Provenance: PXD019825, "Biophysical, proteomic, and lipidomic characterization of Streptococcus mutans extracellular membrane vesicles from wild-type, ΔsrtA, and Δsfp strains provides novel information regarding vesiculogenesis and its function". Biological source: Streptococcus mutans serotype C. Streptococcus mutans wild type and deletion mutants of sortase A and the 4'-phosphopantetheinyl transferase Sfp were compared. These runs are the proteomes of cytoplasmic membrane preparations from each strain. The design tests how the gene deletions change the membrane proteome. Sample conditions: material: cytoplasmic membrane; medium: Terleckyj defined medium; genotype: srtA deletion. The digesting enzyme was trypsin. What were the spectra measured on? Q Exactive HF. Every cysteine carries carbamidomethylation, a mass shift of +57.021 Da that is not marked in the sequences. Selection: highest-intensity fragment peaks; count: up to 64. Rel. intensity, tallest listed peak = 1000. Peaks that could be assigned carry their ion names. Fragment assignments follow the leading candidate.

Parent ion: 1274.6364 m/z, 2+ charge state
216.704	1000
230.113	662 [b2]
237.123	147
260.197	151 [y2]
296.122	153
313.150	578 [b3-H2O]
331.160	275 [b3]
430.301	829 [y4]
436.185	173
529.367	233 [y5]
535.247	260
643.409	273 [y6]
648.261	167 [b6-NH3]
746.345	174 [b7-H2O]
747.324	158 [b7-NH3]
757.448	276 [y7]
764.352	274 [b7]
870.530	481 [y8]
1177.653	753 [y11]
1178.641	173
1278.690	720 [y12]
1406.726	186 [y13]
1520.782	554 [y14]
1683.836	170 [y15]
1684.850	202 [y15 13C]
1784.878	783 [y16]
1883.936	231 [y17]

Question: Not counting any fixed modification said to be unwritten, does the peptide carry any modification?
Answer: None.

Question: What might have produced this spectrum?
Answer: TQTYGNVTYNQTGSYLNNVGLIK - firm